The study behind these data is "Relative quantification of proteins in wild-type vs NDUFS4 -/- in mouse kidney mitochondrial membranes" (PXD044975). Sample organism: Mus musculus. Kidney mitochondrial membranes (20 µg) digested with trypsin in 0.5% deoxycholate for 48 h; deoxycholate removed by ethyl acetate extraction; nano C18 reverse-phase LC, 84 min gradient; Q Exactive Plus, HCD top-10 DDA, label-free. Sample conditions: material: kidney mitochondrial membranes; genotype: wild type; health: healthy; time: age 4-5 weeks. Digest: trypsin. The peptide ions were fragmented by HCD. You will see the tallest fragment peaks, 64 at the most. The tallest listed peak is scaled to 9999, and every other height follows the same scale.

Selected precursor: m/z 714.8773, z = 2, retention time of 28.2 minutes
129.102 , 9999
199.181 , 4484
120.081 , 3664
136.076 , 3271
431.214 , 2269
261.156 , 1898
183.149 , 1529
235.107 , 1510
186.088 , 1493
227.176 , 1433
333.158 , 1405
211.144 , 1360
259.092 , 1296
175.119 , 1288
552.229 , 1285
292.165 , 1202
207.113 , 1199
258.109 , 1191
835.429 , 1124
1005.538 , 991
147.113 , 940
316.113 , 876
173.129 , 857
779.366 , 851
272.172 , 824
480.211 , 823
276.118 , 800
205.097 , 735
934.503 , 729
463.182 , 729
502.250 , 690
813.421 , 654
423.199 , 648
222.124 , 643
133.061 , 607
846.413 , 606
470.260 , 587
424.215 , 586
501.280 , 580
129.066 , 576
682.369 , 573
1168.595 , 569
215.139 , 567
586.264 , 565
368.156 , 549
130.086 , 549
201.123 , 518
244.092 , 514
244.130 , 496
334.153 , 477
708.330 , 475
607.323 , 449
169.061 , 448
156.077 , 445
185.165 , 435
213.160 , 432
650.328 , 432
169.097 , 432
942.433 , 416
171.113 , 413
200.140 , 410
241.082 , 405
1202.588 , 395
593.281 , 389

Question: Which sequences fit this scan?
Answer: IIENLHDVAYKN
Estimated confidence: high

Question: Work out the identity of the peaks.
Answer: {"a2": 199.181, "immonium Y": 136.076, "y2": 261.156, "b2": 227.176, "b7": 835.429, "b9": 1005.538, "b8": 934.503, "int HDVA": 423.199, "y1": 133.061, "y7": 846.413, "b4": 470.260, "y3": 424.215, "b10": 1168.595, "y2-NH3": 244.130, "y10": 1202.588, "y10-NH3++": 593.281}

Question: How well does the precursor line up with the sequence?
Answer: By calculation the m/z is 714.8777, which means an error of -0.6 ppm.